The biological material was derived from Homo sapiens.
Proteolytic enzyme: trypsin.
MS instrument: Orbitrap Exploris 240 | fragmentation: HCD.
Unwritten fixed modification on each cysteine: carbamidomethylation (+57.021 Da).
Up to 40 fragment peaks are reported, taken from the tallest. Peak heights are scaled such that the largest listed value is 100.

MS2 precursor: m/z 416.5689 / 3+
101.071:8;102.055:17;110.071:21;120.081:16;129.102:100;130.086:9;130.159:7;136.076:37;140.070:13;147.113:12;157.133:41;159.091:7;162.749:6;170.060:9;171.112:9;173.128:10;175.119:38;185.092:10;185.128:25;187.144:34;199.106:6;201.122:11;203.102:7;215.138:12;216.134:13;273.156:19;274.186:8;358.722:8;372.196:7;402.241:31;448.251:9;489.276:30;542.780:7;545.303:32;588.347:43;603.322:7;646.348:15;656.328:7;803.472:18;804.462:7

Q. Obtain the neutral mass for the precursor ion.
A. First m/z − 1.00728, then × 3: 1246.685 Da.

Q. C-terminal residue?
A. R (arginine).

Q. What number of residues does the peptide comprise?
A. Residue count: 11.

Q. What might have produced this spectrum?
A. ETTISKVSQVR (prob. 99%)

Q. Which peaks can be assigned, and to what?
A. 101.071: immonium Q | 102.055: a1 | 175.119: y1 | 203.102: a2 | 274.186: y2 | 358.722: y6²⁺ | 402.241: y3 | 489.276: y4 | 588.347: y5 | 803.472: y7